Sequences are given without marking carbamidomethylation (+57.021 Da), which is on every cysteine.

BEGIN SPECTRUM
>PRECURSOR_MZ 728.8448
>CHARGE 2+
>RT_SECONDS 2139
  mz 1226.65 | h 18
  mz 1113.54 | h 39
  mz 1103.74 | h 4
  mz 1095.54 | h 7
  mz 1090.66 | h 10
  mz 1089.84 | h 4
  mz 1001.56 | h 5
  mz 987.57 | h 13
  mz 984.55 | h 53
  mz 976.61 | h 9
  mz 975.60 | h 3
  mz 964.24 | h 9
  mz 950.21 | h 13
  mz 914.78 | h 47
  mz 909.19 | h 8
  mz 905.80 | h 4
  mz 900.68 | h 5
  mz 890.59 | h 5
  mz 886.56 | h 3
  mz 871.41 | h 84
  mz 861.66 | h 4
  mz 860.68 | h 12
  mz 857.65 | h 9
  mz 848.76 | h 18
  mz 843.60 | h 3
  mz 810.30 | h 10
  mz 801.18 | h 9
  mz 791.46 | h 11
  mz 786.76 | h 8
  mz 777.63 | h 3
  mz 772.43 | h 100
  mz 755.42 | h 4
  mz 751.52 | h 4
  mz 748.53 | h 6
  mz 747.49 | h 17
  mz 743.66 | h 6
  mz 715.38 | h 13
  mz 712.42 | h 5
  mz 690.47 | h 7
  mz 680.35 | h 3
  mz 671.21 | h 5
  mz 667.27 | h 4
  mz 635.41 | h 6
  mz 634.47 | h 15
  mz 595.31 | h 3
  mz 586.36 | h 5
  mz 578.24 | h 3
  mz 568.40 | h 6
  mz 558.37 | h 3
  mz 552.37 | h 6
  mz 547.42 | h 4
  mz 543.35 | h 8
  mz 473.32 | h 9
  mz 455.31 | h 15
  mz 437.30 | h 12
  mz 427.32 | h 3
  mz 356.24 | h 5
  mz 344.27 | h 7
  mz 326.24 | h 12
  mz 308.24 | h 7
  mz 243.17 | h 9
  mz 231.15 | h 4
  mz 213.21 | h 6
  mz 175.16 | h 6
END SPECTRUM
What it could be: {"ETLELVGYDFDR": "high, 90%"}
Elemental formula: C65H97N15O23
Theoretical neutral mass: 1455.6882 Da
Mass error: -9.0 ppm
Share of listed intensity explained: 54%
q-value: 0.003
Matched peaks: y1 175.16, b2-18 213.21, b2 231.15, b3-18 326.24, b3 344.27, y3 437.30, b4-18 455.31, b4 473.32, y4 552.37, a5 558.37, b5-18 568.40, b5 586.36, y5 715.38, y6-17 755.42, y6 772.43, y7 871.41, y8 984.55, y9-18 1095.54, y9 1113.54, y10 1226.65

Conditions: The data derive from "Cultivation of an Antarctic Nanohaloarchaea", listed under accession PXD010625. The sample: run type: fraction series; organism: Candidatus Nanohaloarchaeum antarcticus with Halorubrum lacusprofundi (enrichment co-culture); material: cells (whole cell protein extract); extract: SDS-PAGE gel slice, in-gel trypsin digest; fraction: gel slice 52-95 kDa. The proteins underwent trypsin digestion. The instrument was Orbitrap Fusion Lumos. Fragment masses are of low resolution, good to about 0.5 m/z.